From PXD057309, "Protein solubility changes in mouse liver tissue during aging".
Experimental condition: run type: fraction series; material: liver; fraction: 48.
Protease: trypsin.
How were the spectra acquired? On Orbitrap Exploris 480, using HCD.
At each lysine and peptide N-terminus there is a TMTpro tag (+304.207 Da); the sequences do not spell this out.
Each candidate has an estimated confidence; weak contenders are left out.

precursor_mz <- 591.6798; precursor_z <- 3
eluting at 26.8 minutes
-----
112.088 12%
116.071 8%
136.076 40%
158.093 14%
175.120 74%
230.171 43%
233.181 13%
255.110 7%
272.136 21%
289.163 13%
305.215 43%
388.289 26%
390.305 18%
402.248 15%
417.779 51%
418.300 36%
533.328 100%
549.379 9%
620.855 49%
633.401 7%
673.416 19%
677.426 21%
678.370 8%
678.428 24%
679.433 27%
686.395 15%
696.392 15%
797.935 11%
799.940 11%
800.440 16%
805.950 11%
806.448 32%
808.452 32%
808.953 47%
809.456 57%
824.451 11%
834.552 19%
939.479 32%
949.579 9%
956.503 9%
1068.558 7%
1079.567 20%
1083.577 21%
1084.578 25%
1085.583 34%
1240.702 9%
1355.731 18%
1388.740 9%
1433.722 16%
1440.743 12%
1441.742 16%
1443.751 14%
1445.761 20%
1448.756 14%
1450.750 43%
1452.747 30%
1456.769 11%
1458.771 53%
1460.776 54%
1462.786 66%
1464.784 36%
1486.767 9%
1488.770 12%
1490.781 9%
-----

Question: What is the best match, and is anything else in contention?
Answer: IDYQDKLNR, secure

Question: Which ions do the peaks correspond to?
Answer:
y1 175.120
y2 289.163
y3 402.248
y4 834.552
y4²⁺ 417.779
y5 949.579
y7 1240.702
y7²⁺ 620.855
y8 1355.731
y8²⁺ 678.370
b1 418.300
b2 533.328
b3 696.392
b4 824.451
b5 939.479
b6²⁺ 686.395
y1-NH3 158.093
y2-NH3 272.136
a1 390.305
Imm-R-NH3 112.088
Imm-Y 136.076
whole tag 305.215

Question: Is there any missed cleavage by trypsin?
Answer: Cleavage was missed after K6, for a total of 1.

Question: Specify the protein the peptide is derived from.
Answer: Lysosomal alpha-mannosidase (Man2b1, O09159), residues 221 to 229.

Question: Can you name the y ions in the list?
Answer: y1, y2, y3, y4, y5, y7 and y8.

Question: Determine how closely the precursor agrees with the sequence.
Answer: +5.5 ppm, based on a calculated m/z of 591.6765.